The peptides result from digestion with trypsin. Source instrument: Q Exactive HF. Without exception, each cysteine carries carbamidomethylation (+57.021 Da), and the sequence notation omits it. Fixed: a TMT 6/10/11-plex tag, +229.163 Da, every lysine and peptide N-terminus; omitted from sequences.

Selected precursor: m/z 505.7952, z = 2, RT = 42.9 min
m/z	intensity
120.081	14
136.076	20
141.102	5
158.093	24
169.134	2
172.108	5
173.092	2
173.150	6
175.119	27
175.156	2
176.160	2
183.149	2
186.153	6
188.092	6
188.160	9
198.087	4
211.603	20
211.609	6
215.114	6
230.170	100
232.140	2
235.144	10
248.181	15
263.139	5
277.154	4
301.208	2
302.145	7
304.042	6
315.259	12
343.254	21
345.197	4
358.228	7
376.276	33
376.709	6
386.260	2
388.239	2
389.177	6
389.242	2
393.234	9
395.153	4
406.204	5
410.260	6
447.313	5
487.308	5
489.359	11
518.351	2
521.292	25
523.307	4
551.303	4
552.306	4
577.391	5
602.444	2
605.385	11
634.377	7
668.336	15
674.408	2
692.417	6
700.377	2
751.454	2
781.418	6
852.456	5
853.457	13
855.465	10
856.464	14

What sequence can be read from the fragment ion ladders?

Since the precursor at m/z 505.7952 has charge 2+, its neutral mass is 1009.576 Da.

In the y series, reading runs from the C-terminus and begins at water plus a proton (19.018):
y1 175.119: +156.101 = R
y2 232.140: +57.021 = G
y4 406.204: +174.064 = tentatively S + S
y6 668.336: +262.132 = a gap consistent with V + Y
Interval from the last y ion to the full peptide (MH+): 342.25 = L/I with the terminal +229.16

For the b series, read from the N-terminus and start from a proton (1.007):
b1 343.254: +342.247 = L/I with the terminal +229.16
b3 605.385: +262.131 = a gap consistent with V + Y
b4 692.417: +87.032 = S
MH+ less water exceeds the last b ion by 300.16, corresponding to unidentified residues

Given the precursor mass, the b ion at 692.417 and the y ion at 232.140 break bonds that are 87.03 apart: S

So far the sequence reads L[262.131]SSGR, with masses in place of the unread parts. Leu and Ile weigh the same, so both are written L.

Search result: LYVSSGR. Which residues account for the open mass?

YV accounts for the 262.131 gap (calc. 262.132).
Total: 1009.576 Da calculated, 1009.576 Da from the precursor.

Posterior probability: 90%
Marked peaks: 230.17: whole tag | 175.12: y1+ | 158.09: y1-NH3+ | 343.25: b1+ | 136.08: immonium Y | 668.34: y6+ | 315.26: a1+ | 605.39: b3+ | 302.15: y3-NH3+ | 389.18: y4-NH3+ | 692.42: b4+ | 215.11: y2-NH3+ | 406.20: y4+ | 577.39: a3+ | 674.41: b4-H2O+ | 232.14: y2+